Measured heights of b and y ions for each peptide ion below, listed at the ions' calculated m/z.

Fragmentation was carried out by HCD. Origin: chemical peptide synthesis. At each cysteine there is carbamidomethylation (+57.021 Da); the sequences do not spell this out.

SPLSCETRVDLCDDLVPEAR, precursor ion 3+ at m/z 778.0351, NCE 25
(175.119, 3) = y1
(185.092, 20) = b2
(236.629, 7) = y4++
(246.156, 15) = y2
(286.164, 1) = y5++
(298.176, 18) = b3
(375.199, 1) = y3
(385.208, 10) = b4
(466.219, 4) = b8++
(472.251, 66) = y4
(515.753, 3) = b9++
(537.748, 2) = y9++
(545.239, 2) = b5
(571.320, 21) = y5
(573.266, 17) = b10++
(629.808, 7) = b11++
(674.281, 3) = b6
(684.404, 15) = y6
(709.824, 5) = b12++
(767.337, 9) = b13++
(775.329, 1) = b7
(779.388, 4) = y13++
(799.431, 15) = y7
(824.851, 35) = b14++
(829.912, 18) = y14++
(881.393, 15) = b15++
(894.433, 15) = y15++
(914.458, 18) = y8
(930.927, 14) = b16++
(931.430, 15) = b8
(974.449, 40) = y16++
(1017.965, 100) = y17++
(1030.499, 4) = b9
(1074.488, 50) = y9
(1123.033, 1) = y19++
(1145.526, 7) = b10
(1187.573, 6) = y10
(1258.610, 6) = b11
(1302.599, 3) = y11
(1401.668, 1) = y12
(1648.694, 1) = b14
(1860.847, 2) = b16

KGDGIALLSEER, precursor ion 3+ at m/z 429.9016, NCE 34
(175.119, 31) = y1
(186.124, 2) = b2
(301.151, 6) = b3
(304.162, 39) = y2
(358.172, 7) = b4
(433.204, 14) = y3
(471.256, 20) = b5
(520.236, 100) = y4
(542.293, 49) = b6
(633.320, 50) = y5
(655.377, 32) = b7
(746.404, 8) = y6

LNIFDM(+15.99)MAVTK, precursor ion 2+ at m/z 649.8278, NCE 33
(147.113, 13) = y1
(228.134, 100) = b2
(248.160, 14) = y2
(341.218, 12) = b3
(347.229, 9) = y3
(418.266, 8) = y4
(479.722, 3) = y8++
(536.264, 1) = y9++
(549.307, 5) = y5
(696.342, 8) = y6
(811.369, 22) = y7
(958.437, 32) = y8
(1071.521, 10) = y9
(1185.564, 2) = y10

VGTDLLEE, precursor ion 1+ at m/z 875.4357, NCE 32
(157.097, 12) = b2
(258.145, 16) = b3
(277.103, 12) = y2
(373.172, 100) = b4
(390.187, 10) = y3
(486.256, 55) = b5
(599.340, 18) = b6
(728.383, 9) = b7

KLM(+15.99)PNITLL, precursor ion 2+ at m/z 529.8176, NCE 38
(132.102, 49) = y1
(242.186, 6) = b2
(245.186, 42) = y2
(300.662, 12) = b5++
(346.234, 1) = y3
(357.204, 2) = b6++
(389.222, 82) = b3
(407.728, 11) = b7++
(486.274, 3) = b4
(600.317, 100) = b5
(713.401, 37) = b6
(814.449, 21) = b7
(927.533, 4) = b8

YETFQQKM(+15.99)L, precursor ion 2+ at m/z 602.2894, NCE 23
(132.102, 3) = y1
(279.137, 18) = y2
(293.113, 79) = b2
(394.161, 23) = b3
(405.713, 2) = y6++
(407.232, 19) = y3
(456.236, 18) = y7++
(463.224, 5) = b7++
(520.758, 3) = y8++
(535.291, 19) = y4
(536.742, 34) = b8++
(541.229, 4) = b4
(663.349, 23) = y5
(669.288, 8) = b5
(797.346, 11) = b6
(810.418, 30) = y6
(911.466, 100) = y7
(925.441, 26) = b7
(1040.508, 9) = y8
(1072.477, 5) = b8

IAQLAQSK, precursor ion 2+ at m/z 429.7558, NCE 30
(147.113, 21) = y1
(185.128, 40) = b2
(234.145, 28) = y2
(313.187, 37) = b3
(337.695, 5) = y6++
(362.203, 18) = y3
(433.241, 55) = y4
(546.325, 66) = y5
(674.383, 57) = y6
(745.420, 100) = y7

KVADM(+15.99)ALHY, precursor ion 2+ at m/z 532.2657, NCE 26
(182.081, 6) = y1
(228.171, 14) = b2
(299.208, 3) = b3
(319.140, 48) = y2
(414.235, 22) = b4
(432.224, 5) = y3
(441.729, 100) = b8++
(468.218, 3) = y8++
(503.261, 4) = y4
(561.270, 1) = b5
(632.307, 6) = b6
(650.297, 23) = y5
(745.391, 42) = b7
(765.324, 14) = y6
(836.361, 89) = y7
(882.450, 6) = b8
(935.429, 51) = y8

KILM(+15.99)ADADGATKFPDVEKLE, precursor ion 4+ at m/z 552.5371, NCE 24
(148.060, 31) = y1
(242.186, 3) = b2
(344.689, 10) = b6++
(355.270, 7) = b3
(380.207, 3) = b7++
(415.219, 7) = y7++
(502.306, 7) = b4
(518.282, 7) = y4
(552.800, 100) = y9++
(573.343, 3) = b5
(603.324, 41) = y10++
(617.350, 7) = y5
(638.843, 14) = y11++
(667.354, 34) = y12++
(688.370, 17) = b6
(724.867, 21) = y13++
(759.407, 7) = b7
(760.386, 10) = y14++
(829.430, 7) = y7
(931.455, 3) = b9

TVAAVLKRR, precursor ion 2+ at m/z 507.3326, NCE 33
(175.119, 100) = y1
(201.123, 61) = b2
(272.160, 34) = b3
(286.703, 5) = y4++
(331.220, 7) = y2
(336.237, 7) = y5++
(343.198, 22) = b4
(371.756, 14) = y6++
(407.275, 61) = y7++
(456.809, 20) = y8++
(459.315, 9) = y3
(572.399, 23) = y4
(671.468, 16) = y5
(742.505, 18) = y6
(813.542, 55) = y7
(839.546, 33) = b8

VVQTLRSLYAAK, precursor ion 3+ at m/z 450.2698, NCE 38
(147.113, 100) = y1
(199.144, 24) = b2
(218.150, 71) = y2
(289.187, 30) = y3
(327.203, 10) = b3
(452.250, 13) = y4
(461.279, 2) = y8++
(511.803, 10) = y9++
(565.334, 2) = y5
(575.833, 21) = y10++
(625.367, 11) = y11++
(652.366, 6) = y6
(808.468, 4) = y7
(921.552, 6) = y8
(1022.599, 19) = y9
(1150.658, 2) = y10

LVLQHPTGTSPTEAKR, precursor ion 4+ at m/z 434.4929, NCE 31
(175.119, 22) = y1
(187.629, 4) = y3++
(213.160, 47) = b2
(252.150, 2) = y4++
(302.674, 1) = y5++
(303.214, 7) = y2
(326.244, 1) = b3
(351.201, 100) = y6++
(374.251, 29) = y3
(382.203, 12) = y11+++
(394.717, 20) = y7++
(427.890, 26) = y12+++
(473.751, 6) = y9++
(503.294, 50) = y4
(508.271, 29) = y14+++
(524.275, 13) = y10++
(541.293, 16) = y15+++
(572.801, 89) = y11++
(604.341, 63) = y5
(641.331, 29) = y12++
(701.394, 86) = y6
(705.360, 2) = y13++
(761.902, 2) = y14++
(788.426, 16) = y7
(889.474, 2) = y8
(946.495, 19) = y9
(1047.543, 15) = y10
(1144.596, 9) = y11

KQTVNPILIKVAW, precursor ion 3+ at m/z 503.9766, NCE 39
(205.097, 15) = y1
(257.161, 6) = b2
(276.134, 9) = y2
(286.164, 6) = b5++
(334.690, 3) = b6++
(358.208, 7) = b3
(375.203, 2) = y3
(457.277, 17) = b4
(503.298, 19) = y4
(571.320, 100) = b5
(616.382, 10) = y5
(668.373, 5) = b6
(729.466, 11) = y6
(781.457, 5) = b7
(894.541, 1) = b8